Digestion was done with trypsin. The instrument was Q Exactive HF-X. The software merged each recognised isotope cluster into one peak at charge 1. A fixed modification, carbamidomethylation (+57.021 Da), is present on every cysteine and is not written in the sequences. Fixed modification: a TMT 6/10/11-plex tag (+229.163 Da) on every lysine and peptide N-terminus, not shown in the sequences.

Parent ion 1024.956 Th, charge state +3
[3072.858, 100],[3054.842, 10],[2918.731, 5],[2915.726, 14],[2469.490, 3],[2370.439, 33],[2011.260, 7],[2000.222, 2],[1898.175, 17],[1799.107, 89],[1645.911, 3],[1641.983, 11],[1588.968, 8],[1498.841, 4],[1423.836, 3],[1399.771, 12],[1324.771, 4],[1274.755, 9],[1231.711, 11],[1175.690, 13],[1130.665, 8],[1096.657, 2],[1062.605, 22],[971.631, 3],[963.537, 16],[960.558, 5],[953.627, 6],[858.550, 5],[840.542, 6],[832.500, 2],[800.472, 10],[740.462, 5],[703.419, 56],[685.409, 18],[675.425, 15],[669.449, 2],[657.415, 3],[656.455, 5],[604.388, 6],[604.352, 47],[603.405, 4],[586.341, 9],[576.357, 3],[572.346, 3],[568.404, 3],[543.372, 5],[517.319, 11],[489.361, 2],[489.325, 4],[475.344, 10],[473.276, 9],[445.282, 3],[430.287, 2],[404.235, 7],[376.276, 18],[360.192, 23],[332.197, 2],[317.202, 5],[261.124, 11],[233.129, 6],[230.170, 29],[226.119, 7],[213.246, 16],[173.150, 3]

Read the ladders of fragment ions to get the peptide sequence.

The 3+ precursor at m/z 1024.956 corresponds to a neutral mass of 3071.846 Da.

y series from the C-terminal end, starting value H2O + H+ (19.018):
y1 376.276: +357.258 = K(+229.16)
y2 475.344: +99.068 = V
y3 604.388: +129.044 = E
y5 832.500: +228.112 = a mass that would fit D + L/I, or E + V, or M + P
y6 960.558: +128.058 = Q
y8 1130.665: +170.107 = a mass that would fit A + V, or G + L/I
y9 1231.711: +101.046 = T
y10 1588.968: +357.257 = K(+229.16)
y12 1799.107: +210.139 = a mass that would fit L/I + P
y13 1898.175: +99.068 = V
y14 2011.260: +113.085 = L/I
MH+ minus the last y ion: 1061.59 = a gap, left open

b series, N-terminal residue first, counted from a proton (1.007):
b1 317.202: +316.195 = S with the terminal +229.16
b2 404.235: +87.033 = S
b3 517.319: +113.084 = L/I
b4 604.352: +87.033 = S
b5 703.419: +99.067 = V
b6 800.472: +97.053 = P
b7 963.537: +163.065 = Y
b8 1062.605: +99.068 = V
b9 1175.690: +113.085 = L/I
b10 1274.755: +99.065 = V
b ion 2000.222: +725.467 = a gap, left open
b ion 2469.490: +469.268 = a gap, left open
From the final b ion to the whole peptide (MH+ minus water): 585.35 = a gap, left open

Across the two ladders, b 2000.222 to the complement of y 1130.665: 57.03 = G
Across the two ladders, b 2000.222 to the complement of y 960.558: 113.08 = L/I

Result: SSLSVPYVLV[gap 210.139]KTGLQ[gap 228.112]EVK, incomplete where a mass is shown. Read L as L or I.

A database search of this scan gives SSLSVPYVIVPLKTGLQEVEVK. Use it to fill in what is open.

PL weighs 210.137, for the gap of 210.139.
EV weighs 228.111, for the gap of 228.112.
The whole peptide comes to 3071.845 Da, against 3071.846 measured.

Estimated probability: 0.99
Peak annotations:
230.170,tag ion
233.129,int(PY-CO)
261.124,int(PY)
317.202,b1
360.192,int(VPY)
376.276,y1
404.235,b2
473.276,int(PYVI)
475.344,y2
489.325,a3
517.319,b3
568.404,int(PLK)
572.346,int(PYVIV)
576.357,a4
586.341,b4-H2O
604.352,b4
604.388,y3
669.449,int(PLKT)
675.425,a5
685.409,b5-H2O
703.419,b5
800.472,b6
832.500,y5
960.558,y6
963.537,b7
1062.605,b8
1130.665,y8
1175.690,b9
1231.711,y9
1274.755,b10
1588.968,y10
1799.107,y12
1898.175,y13
2000.222,b15
2011.260,y14
2469.490,b19
3072.858,p